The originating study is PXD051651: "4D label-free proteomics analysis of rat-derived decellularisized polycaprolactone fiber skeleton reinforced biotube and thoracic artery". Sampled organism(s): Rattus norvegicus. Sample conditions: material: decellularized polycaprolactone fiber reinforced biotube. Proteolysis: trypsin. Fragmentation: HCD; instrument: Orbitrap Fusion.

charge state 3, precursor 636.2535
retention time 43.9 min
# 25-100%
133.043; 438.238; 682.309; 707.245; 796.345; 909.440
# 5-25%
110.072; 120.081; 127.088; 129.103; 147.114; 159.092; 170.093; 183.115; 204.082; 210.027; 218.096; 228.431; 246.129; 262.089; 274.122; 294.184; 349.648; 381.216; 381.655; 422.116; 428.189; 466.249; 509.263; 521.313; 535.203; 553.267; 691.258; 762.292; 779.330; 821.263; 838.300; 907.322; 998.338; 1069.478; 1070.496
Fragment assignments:
120.081 Imm-F
129.103 y1-18
133.043 Imm-C(cam)
147.114 y1
246.129 int(C(+57.02)L-28)
262.089 b2
274.122 int(C(+57.02)L)
294.184 y2
381.216 y3
422.116 b3
438.238 y4
535.203 b4
553.267 y5
682.309 y6
707.245 b6
779.330 y7-17
796.345 y7
821.263 b7-17
838.300 b7
909.440 y8
998.338 b8
1069.478 y9
Peptide candidates:
1. NM(+15.99)C(+57.02)LN(+0.98)GMC(+57.02)INEDGSFK (95%)
PTMs: oxidation on M2, carbamidomethylation on C3, deamidation on N5 and carbamidomethylation on C8 | Chemical formula: C75H119N21O29S4 | Calculated mass: 1905.7365 Da | Share of listed intensity explained: 76% | Bond coverage: 13 of 15 | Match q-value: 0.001 | Order not shown by the fragments: N1-M2, N5-G6